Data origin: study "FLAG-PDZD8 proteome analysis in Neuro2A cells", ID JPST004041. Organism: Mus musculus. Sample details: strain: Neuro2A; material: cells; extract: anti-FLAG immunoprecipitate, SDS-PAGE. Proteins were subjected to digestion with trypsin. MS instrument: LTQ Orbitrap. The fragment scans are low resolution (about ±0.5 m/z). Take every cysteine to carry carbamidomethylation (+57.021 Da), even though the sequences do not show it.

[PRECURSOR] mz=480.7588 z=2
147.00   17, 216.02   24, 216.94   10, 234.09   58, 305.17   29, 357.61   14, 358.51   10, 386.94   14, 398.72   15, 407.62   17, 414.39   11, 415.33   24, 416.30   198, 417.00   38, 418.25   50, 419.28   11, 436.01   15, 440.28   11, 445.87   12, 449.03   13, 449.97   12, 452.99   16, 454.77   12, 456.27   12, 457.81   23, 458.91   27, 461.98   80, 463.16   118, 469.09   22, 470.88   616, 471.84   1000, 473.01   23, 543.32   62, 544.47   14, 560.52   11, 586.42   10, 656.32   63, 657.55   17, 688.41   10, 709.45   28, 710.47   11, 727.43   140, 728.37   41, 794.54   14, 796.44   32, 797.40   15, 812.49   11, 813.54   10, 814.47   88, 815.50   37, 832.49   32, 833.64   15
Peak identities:
- 471.84: precursor-H2O++
- 416.30: y7++
- 727.43: b6
- 814.47: b7 or y7-NH3
- 656.32: b5
- 543.32: b4
- 234.09: y2
- 418.25: y4
- 728.37: b6 isotope
- 796.44: b7-H2O
- 305.17: y3
- 709.45: b6-H2O
- 544.47: b4 isotope
- 419.28: y4 isotope
- 710.47: b6-H2O isotope
Peptide: ERQELASK
Reliability: confident
Elemental formula: C39H69N13O15
Monoisotopic mass: 959.5036 Da
Explained intensity: 57%
Backbone bonds with an ion: 4 of 7
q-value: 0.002
Organism: Mus musculus
Precursor neutral mass: 959.503 Da
Residues the ladder does not order: R2-E4, S7-K8